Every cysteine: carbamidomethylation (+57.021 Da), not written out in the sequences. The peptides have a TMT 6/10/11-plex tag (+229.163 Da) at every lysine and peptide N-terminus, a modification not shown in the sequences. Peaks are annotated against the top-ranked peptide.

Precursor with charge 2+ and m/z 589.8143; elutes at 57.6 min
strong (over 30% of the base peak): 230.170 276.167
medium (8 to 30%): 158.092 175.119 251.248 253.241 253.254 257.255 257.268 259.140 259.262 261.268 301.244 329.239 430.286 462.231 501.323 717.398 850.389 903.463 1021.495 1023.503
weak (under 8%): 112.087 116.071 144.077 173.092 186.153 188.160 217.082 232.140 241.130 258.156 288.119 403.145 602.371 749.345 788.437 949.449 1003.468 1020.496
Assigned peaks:
y1	175.12
y2	276.17
y4	462.23
y7	749.35
y8	850.39
b1	329.24
b2	430.29
b3	501.32
b4	602.37
b5	717.40
b6	788.44
b7	903.46
y1-NH3	158.09
y2-H2O	258.16
y2-NH3	259.14
a1	301.24
internal TA	173.09
internal TD	217.08
internal ATD	288.12
internal TDAD	403.15
imm. R-NH3	112.09
cleaved tag	230.17
Proposed peptide: VTATDADTR
Confidence: confident, 99%
PTMs: only the fixed ones; Chemical formula: C45[13C]4H84N13[15N]O19; Calculated mass: 1177.6142 Da; Precursor mass error: -0.1 ppm; Share of listed intensity explained: 60%; Backbone bonds with an ion: 8 of 8

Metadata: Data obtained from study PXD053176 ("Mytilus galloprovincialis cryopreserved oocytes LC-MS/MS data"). Sample: Mytilus galloprovincialis. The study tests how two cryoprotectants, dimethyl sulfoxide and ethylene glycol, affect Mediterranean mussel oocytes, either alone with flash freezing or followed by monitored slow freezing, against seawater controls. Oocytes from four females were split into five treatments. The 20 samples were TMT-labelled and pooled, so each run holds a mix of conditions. The sample: material: oocytes; multiplexed conditions: seawater control, DMSO 1.5 M, ethylene glycol 1.5 M, each cryoprotectant with flash freezing or monitored slow freezing; fraction: 1. The enzyme used for digestion was trypsin. Instrument = LTQ Orbitrap Elite.